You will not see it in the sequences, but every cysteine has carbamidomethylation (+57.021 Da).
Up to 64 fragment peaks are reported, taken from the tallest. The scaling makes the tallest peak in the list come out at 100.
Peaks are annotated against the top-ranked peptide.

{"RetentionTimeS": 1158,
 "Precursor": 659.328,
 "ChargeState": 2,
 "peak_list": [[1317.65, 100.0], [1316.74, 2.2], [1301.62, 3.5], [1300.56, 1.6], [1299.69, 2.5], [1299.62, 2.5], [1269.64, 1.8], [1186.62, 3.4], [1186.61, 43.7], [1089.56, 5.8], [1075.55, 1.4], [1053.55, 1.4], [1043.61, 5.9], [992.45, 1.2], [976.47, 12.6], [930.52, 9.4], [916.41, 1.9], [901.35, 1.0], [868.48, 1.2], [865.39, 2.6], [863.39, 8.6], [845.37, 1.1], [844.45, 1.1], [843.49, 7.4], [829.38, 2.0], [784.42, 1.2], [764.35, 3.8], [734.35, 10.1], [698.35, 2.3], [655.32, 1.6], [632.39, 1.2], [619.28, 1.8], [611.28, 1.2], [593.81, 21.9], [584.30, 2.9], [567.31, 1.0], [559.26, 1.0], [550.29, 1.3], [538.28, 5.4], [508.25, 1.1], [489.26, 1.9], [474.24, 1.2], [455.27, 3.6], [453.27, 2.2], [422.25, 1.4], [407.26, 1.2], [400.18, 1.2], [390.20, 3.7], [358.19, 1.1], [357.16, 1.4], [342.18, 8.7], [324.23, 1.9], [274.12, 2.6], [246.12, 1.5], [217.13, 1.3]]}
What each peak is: {"390.20": "y4", "489.26": "y5", "734.35": "y7", "863.39": "y8", "976.47": "y9", "1089.56": "y10", "1186.61": "y11", "593.81": "y11 2+", "342.18": "b3", "455.27": "b4", "584.30": "b5", "698.35": "b6", "829.38": "b7", "845.37": "y8-H2O", "1317.65": "precursor", "324.23": "internal PIL"}
Matches: {"MPILENMVAGDK": "99%"}
Formula: C56H96N14O18S2
Bond coverage: 8 of 11
Observed mass: 1316.641 Da
Probable co-eluting peptide: SWISPNGTLTLK, 2+, precursor 658.86. Ions: b2 274.12, y6 632.39, y8 843.49, y9 930.52, y10 1043.61

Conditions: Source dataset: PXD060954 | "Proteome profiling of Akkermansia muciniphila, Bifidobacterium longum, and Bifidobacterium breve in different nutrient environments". Organism of origin: Akkermansia muciniphila ATCC BAA-835. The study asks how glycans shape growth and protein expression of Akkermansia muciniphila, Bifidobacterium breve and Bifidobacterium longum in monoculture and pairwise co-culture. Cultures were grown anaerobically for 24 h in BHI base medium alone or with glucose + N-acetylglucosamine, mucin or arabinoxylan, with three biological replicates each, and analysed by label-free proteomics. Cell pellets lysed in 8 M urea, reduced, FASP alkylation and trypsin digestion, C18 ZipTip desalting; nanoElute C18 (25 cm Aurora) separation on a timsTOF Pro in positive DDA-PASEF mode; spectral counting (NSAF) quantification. For digestion, trypsin was used. Instrument of acquisition: timsTOF Pro.